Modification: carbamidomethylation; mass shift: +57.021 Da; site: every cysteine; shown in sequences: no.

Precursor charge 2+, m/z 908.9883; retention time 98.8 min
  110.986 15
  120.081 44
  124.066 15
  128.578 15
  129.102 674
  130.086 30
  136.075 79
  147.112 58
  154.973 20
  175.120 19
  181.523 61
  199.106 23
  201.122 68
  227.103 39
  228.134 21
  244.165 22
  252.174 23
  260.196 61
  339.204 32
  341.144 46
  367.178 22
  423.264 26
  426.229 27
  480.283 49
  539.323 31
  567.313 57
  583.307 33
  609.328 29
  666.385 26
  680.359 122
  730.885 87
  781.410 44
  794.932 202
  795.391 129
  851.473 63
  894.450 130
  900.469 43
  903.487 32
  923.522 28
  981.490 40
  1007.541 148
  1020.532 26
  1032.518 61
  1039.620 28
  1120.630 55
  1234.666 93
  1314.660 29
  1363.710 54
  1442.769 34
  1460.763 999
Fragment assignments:
y1 +K	147.112
y2 +L	260.196
y3 +Y	423.264
y4 +G	480.283
y5 +E	609.328
y6 +A	680.359
y7 +D	795.391
y8 +V	894.450
y9 +L	1007.541
y10 +L	1120.630
y11 +N	1234.666
y12 +E	1363.710
y13 +P	1460.763
y13^2+	730.885
y14^2+ +K	794.932
y15^2+ +L	851.473
b5	583.307
b8 +NLL	923.522
y1-H2O	129.102
y1-NH3	130.086
y13-H2O	1442.769
b3-H2O	339.204
a2	201.122
precursor-NH3^2+	900.469
internal PE-CO	199.106
internal PE	227.103
internal NL	228.134
internal PEN	341.144
internal PENLL	567.313
internal PENLLV	666.385
Y immonium	136.075
Candidates:
* DLKPENLLVDAEGYLK	99%
Modifications: none; Molecular formula: C82H133N19O27; Theoretical neutral mass: 1815.9618 Da; Bond coverage: 15 of 15; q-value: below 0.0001; Organism: Toxoplasma gondii

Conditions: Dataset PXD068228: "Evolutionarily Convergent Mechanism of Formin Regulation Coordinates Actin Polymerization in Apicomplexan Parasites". In terms of species, the sample is from Toxoplasma gondii ME49. enzyme=trypsin. Recorded on Orbitrap Eclipse.